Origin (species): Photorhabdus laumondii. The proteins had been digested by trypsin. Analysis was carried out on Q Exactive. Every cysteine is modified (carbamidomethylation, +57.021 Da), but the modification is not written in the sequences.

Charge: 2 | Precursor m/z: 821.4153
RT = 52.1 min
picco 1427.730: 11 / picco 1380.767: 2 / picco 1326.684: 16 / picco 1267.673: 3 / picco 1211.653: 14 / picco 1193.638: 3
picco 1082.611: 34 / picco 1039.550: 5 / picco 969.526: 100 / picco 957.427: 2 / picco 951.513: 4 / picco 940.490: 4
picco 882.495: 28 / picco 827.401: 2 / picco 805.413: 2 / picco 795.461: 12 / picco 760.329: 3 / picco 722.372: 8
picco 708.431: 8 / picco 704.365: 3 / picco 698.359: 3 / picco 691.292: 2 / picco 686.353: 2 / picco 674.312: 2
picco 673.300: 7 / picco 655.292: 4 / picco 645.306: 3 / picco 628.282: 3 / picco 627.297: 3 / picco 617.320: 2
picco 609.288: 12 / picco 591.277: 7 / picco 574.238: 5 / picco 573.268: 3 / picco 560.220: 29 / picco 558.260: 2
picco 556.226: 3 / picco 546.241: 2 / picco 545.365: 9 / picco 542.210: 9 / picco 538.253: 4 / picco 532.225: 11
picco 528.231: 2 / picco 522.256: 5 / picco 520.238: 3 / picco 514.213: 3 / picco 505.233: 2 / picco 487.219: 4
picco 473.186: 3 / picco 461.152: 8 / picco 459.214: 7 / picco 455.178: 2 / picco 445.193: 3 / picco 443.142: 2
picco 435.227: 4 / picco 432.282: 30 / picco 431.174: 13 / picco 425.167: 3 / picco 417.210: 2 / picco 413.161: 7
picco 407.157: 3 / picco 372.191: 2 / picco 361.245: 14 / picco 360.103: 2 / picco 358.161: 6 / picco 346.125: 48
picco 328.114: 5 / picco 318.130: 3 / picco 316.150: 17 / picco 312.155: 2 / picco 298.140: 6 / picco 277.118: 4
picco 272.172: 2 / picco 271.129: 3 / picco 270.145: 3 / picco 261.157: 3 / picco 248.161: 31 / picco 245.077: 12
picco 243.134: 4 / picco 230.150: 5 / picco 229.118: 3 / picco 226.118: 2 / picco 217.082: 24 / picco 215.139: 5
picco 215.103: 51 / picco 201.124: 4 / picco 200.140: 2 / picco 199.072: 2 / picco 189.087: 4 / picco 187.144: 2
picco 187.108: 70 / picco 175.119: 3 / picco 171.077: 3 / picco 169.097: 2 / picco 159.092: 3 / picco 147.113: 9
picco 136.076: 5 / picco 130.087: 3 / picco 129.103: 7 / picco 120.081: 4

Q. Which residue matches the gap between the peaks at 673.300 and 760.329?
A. A residue mass of 87.032, that of serine (S), matches the observed gap of 87.029.

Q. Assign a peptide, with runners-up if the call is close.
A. DVTDEISSSYIAITK (99%)

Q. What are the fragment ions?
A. 129.10 y1-H2O, 130.09 y1-NH3, 136.08 imm Y, 147.11 y1, 187.11 a2, 187.14 internal IT-CO, 189.09 internal TD-CO, 199.07 internal TD-H2O, 201.12 internal VT, 215.10 b2, 215.14 internal IT, 217.08 internal TD, 230.15 y2-H2O, 243.13 internal EI, 245.08 internal DE, 248.16 y2, 298.14 b3-H2O, 316.15 b3, 328.11 internal TDE-H2O, 346.13 internal TDE, 358.16 internal DEI, 361.25 y3, 425.17 internal SSSY, 431.17 b4, 432.28 y4, 435.23 internal SYIA, 445.19 internal VTDE, 459.21 internal TDEI, 532.23 a5, 542.21 b5-H2O, 545.37 y5, 560.22 b5, 645.31 a6, 655.29 b6-H2O, 673.30 b6, 674.31 b6 isotope, 708.43 y6, 760.33 b7, 795.46 y7, 882.50 y8, 951.51 y9-H2O, 969.53 y9, 1082.61 y10, 1193.64 y11-H2O, 1211.65 y11, 1326.68 y12, 1427.73 y13

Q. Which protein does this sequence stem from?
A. DUF1460 domain-containing protein (GPY51_16260, A0A6L9JU49), residues 144 to 158.

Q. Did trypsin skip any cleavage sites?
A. The peptide contains none.

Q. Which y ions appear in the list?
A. y1, y2, y3, y4, y5, y6, y7, y8, y9, y10, y11, y12 and y13.

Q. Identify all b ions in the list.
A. b2, b3, b4, b5, b6 and b7.